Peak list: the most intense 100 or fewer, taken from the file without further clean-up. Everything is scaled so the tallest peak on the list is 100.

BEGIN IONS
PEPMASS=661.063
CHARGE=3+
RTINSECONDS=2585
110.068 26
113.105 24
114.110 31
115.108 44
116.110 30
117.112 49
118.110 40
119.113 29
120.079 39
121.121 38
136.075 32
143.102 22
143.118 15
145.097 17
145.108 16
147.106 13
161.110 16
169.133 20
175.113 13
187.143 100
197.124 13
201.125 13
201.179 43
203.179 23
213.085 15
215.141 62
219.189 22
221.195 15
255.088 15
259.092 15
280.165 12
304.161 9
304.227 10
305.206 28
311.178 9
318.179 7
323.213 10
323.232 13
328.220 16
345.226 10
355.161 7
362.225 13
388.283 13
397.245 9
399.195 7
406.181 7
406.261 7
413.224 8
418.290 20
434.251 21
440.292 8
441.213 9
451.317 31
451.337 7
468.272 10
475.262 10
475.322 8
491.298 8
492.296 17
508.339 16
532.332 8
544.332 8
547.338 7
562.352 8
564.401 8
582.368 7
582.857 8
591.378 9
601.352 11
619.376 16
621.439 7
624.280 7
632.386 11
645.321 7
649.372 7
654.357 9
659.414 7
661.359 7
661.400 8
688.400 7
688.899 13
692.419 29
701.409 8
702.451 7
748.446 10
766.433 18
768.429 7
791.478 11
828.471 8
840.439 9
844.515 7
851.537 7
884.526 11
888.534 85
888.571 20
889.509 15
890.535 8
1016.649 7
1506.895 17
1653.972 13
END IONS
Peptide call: TLLFGEK[+304.2054]PVTVFGIR
Assignment confidence: secure
PTMs: an iTRAQ 8-plex tag on K7; Elemental formula: C87[13C]7H153N22[15N]O23; Theoretical neutral mass: 1980.1715 Da; Intensity explained: 41%; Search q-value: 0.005; Measured neutral mass: 1980.167 Da
Identified fragments:
| m/z | ion |
|---|---|
| 113.11 | reporter |
| 114.11 | reporter |
| 115.11 | reporter |
| 116.11 | reporter |
| 117.11 | reporter |
| 118.11 | reporter |
| 119.11 | reporter |
| 121.12 | reporter |
| 187.14 | a2 |
| 215.14 | b2 |
| 328.22 | b3 |
| 345.23 | y3 |
| 397.25 | int. PVTV |
| 475.26 | y4-NH3 |
| 492.30 | y4 |
| 547.34 | b7²⁺ |
| 619.38 | int. GEK[+304.2054] |
| 692.42 | y6 |
| 791.48 | y7 |
| 888.53 | y8 |
| 1506.90 | y11 |
| 1653.97 | y12 |

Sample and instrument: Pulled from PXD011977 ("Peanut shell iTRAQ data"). Sample species: Arachis hypogaea. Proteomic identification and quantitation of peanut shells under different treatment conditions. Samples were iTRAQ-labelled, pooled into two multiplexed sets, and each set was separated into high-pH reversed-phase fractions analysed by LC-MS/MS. Conditions of this sample: run type: fraction series; material: shell; extract: high-pH reversed-phase peptide fraction; itraq channels: mixed treatment conditions. Protein digestion was performed with trypsin. The mass spectrometer used for acquisition was TripleTOF 5600.